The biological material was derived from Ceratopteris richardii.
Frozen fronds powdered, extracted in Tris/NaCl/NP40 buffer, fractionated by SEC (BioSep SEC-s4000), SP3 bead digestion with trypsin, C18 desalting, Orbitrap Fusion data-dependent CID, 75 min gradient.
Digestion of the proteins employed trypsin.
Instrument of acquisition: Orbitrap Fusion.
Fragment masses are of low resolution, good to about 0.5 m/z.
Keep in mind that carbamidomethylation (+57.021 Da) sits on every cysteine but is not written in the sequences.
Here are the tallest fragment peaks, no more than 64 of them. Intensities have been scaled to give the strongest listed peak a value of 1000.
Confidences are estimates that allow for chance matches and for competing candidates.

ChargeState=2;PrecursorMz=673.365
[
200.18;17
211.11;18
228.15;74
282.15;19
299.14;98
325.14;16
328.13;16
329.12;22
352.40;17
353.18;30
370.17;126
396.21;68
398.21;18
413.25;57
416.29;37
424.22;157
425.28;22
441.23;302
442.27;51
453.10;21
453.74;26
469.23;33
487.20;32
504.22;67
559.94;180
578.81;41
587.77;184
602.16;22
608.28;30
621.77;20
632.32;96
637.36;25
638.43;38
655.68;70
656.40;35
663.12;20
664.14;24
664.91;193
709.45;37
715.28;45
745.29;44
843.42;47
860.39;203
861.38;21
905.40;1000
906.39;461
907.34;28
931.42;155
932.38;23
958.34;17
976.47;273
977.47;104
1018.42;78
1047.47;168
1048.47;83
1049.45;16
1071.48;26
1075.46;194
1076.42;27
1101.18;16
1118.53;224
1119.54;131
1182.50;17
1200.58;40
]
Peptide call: NIAAAPVTNTFAR (confidence 99%)
Modified residues: none
Chemical formula: C59H96N18O18
Explained intensity: 62%
Cleavages seen: 6 of 12
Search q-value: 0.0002
From protein: Beta-hexosaminidase (KP509_04G070400, A0A8T2V0Z8)
Location: 548-560
Taxon: Ceratopteris richardii
Residues the ladder does not order: N1-I2, P6-V7, N9-R13
Peak labels: 211.11 (b2-NH3); 282.15 (b3-NH3); 299.14 (b3); 353.18 (b4-NH3); 370.17 (b4); 413.25 (a5); 424.22 (b5-NH3); 425.28 (b5-NH3 isotope); 441.23 (b5); 442.27 (b5 isotope); 559.94 (y11²⁺); 608.28 (y5); 637.36 (b7); 709.45 (y6); 905.40 (y8); 906.39 (y8 isotope); 976.47 (y9); 977.47 (y9 isotope); 1047.47 (y10); 1048.47 (y10 isotope); 1118.53 (y11); 1119.54 (y11 isotope)